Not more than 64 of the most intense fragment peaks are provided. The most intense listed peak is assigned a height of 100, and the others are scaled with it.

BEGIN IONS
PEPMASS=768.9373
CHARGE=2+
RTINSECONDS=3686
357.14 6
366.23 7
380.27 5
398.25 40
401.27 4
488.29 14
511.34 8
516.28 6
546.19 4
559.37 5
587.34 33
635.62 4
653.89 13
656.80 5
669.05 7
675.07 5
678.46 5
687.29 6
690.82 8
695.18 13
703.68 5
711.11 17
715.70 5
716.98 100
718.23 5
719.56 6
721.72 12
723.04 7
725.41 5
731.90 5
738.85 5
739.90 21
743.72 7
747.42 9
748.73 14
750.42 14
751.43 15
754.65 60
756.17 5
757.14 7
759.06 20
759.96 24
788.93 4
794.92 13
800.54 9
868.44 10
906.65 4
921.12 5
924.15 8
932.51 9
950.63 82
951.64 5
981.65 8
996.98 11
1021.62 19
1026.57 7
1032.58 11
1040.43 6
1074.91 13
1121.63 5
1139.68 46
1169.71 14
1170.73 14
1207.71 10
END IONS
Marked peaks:
ion	m/z
y4	398.25
y5	511.34
y10	950.63
y11	1021.62
y12	1207.71
y13^2+	653.89
y14^2+	719.56
b4	516.28
b5	587.34
b10	1026.57
b11	1139.68
y4-H2O	380.27
y7-NH3	678.46
y10-H2O	932.51
b11-H2O	1121.63
a4	488.29
a5	559.37
p-H2O^2+	759.96
y10 13C	951.64
Proposed sequence: VMVWAPGTAILPPGK
Chance of being right: 0.99
Calculated monoisotopic mass: 1535.8534 Da | Intensity explained: 39% | Bonds covered: 7 of 14 | Measured neutral mass: 1535.860 Da

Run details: Material from Acidithiobacillus caldus was analysed. Recorded for this sample: strain: DSM 8584; genome: GCF_000175575.2; setting: axenic continuous culture, 38 °C; medium: Mackintosh basal salt medium with 5 mM potassium tetrathionate, pH 2.0. The protease here was trypsin. Spectra were recorded on LTQ Orbitrap Elite using CID fragmentation. Fragment tolerance: 0.5 m/z.